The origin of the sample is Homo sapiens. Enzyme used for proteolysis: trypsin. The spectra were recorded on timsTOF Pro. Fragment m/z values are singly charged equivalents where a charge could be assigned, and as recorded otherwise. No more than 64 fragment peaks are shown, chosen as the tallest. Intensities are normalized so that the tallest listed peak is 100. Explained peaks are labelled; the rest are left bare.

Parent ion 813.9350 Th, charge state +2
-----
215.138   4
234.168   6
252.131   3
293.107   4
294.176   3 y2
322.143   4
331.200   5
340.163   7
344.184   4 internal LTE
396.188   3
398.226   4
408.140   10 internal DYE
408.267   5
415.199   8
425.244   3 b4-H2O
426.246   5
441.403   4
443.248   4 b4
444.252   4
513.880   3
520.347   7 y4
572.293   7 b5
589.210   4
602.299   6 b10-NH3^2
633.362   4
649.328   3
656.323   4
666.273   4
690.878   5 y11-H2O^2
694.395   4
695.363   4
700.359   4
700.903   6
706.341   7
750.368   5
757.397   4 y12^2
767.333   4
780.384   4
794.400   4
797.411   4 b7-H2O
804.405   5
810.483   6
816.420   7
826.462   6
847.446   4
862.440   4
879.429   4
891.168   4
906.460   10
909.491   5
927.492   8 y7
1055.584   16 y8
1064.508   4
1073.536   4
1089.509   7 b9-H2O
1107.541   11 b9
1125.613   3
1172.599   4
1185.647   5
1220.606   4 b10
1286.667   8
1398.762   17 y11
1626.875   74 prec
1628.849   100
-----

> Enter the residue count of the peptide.
Residue count: 13.

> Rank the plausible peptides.
LDLTEKDYEILFK, 0.99

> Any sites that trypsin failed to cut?
Missed cleavage count: 1; located after K6.

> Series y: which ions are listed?
y2, y4, y7, y8, y11 and y12.

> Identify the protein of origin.
Gamma-glutamyl hydrolase (GGH, Q92820), residues 76 to 88.